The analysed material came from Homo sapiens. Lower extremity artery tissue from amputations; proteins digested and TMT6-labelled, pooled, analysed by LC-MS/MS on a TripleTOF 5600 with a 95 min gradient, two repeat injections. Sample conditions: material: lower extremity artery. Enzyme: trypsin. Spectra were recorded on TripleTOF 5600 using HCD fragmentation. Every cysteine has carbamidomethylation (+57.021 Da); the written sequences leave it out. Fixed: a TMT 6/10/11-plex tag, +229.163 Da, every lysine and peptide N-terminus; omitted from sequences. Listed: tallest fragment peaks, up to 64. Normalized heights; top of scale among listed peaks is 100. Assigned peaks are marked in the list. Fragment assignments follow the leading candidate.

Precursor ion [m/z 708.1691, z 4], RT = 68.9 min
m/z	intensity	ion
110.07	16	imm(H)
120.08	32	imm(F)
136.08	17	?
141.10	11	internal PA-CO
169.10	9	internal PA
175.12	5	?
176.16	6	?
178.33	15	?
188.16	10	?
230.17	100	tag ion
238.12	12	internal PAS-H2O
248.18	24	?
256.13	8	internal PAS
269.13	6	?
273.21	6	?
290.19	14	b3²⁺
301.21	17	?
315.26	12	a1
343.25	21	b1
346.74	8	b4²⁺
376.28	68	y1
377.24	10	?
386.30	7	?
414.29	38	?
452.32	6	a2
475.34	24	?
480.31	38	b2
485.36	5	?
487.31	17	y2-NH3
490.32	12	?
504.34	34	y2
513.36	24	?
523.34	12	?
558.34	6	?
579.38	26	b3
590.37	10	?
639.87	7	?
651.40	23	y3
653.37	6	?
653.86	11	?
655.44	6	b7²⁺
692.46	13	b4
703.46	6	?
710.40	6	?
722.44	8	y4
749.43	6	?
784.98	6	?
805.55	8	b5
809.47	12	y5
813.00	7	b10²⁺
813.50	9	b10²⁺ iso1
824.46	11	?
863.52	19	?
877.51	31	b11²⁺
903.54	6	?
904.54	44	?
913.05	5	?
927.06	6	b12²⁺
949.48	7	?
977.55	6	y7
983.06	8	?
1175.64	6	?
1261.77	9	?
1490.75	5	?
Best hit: LHVLLFKEEGEVPASAFQK, 0.99
Modified residues: only the fixed ones | Elemental formula: C124[13C]12H216N27[15N]3O34 | Precursor mass error: +2.3 ppm | Bonds covered: 14 of 18 | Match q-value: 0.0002 | Protein match: Caveolae-associated protein 3 (CAVIN3, Q969G5) | Residues: 122-140 | Species: Homo sapiens | Order not fixed by the main ion series: F6-K7, E8-G10, P13-A14